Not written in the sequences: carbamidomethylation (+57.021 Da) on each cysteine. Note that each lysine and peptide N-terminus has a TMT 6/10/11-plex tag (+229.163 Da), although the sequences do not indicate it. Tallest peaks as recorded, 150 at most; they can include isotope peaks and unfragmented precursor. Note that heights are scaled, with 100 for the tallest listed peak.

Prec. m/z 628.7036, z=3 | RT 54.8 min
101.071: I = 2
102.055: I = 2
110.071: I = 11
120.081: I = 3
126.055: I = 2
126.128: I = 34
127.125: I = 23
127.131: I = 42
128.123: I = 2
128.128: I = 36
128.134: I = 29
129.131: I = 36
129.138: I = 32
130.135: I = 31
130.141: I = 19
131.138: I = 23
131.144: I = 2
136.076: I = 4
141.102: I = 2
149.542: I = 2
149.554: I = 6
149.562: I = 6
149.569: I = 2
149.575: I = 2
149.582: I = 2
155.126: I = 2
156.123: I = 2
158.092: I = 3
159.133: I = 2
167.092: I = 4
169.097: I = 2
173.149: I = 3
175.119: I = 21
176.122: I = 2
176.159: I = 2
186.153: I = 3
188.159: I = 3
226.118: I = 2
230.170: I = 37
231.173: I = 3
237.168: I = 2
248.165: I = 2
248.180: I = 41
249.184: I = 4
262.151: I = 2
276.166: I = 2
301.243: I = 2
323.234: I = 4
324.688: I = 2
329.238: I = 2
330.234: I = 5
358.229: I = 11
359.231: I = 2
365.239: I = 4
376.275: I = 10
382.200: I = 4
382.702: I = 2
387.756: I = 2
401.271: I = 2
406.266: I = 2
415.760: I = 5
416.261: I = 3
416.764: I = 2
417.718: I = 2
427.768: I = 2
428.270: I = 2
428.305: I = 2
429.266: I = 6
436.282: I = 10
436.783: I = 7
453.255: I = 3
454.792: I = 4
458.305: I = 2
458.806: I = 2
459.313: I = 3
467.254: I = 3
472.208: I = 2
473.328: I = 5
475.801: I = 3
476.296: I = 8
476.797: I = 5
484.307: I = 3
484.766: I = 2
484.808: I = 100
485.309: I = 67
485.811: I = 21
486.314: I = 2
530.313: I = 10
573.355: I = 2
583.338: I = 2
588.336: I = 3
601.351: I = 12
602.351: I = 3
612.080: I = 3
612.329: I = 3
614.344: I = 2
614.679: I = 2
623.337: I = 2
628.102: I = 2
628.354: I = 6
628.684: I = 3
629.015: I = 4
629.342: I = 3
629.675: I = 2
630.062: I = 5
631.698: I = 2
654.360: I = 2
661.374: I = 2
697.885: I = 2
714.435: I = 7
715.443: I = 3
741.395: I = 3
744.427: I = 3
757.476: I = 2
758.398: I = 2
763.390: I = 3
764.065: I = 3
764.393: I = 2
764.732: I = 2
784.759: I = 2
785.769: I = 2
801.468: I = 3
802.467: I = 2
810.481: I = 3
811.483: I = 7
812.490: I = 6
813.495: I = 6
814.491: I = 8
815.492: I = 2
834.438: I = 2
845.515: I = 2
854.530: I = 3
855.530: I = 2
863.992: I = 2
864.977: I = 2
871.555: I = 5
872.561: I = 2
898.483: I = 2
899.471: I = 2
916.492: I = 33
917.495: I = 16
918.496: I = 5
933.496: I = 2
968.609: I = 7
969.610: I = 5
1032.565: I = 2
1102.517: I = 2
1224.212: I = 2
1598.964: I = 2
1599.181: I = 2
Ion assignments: 175.12 is y1+ | 323.23 is y3++ | 387.76 is y4++ | 871.56 is y5+ | 436.28 is y5++ | 968.61 is y6+ | 484.81 is y6++ | 358.23 is b1+ | 429.27 is b2+ | 530.31 is b3+ | 601.35 is b4+ | 714.44 is b5+ | 801.47 is b6+ | 916.49 is b7+ | 158.09 is y1-NH3+ | 757.48 is y4-NH3+ | 854.53 is y5-NH3+ | 427.77 is y5-NH3++ | 475.80 is y6-H2O++ | 476.30 is y6-NH3++ | 583.34 is b4-H2O+ | 898.48 is b7-H2O+ | 899.47 is b7-NH3+ | 330.23 is a1+ | 401.27 is a2+ | 573.36 is a4+ | 101.07 is Q immonium | 102.06 is E immonium | 230.17 is cleaved tag | 126.13 is tag reporter | 127.13 is tag reporter | 127.13 is tag reporter | 128.12 is tag reporter | 128.13 is tag reporter | 128.13 is tag reporter | 129.13 is tag reporter | 129.14 is tag reporter | 130.14 is tag reporter | 130.14 is tag reporter | 131.14 is tag reporter | 131.14 is tag reporter | 176.12 is y1+ isotope | 231.17 is cleaved tag isotope | 359.23 is b1+ isotope | 428.27 is y5-NH3++ isotope | 436.78 is y5++ isotope | 476.80 is y6-NH3++ isotope | 485.31 is y6++ isotope | 485.81 is y6++ 2nd isotope | 486.31 is y6++ 3rd isotope | 602.35 is b4+ isotope | 715.44 is b5+ isotope | 802.47 is b6+ isotope | 855.53 is y5-NH3+ isotope | 872.56 is y5+ isotope | 917.50 is b7+ isotope | 918.50 is b7+ 2nd isotope | 969.61 is y6+ isotope
Sequence: QATAISDPPELKR [very high]
PTMs: only the fixed ones | Chemical formula: C77[13C]8H144N20[15N]2O25 | Share of listed intensity explained: 71% | Bonds covered: 11 of 12

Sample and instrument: The sample derives from Sus scrofa domesticus. Recorded for this sample: strain: Large White; material: myocardial tissue. The proteins underwent trypsin digestion. MS/MS on Orbitrap Fusion, fragmentation by HCD.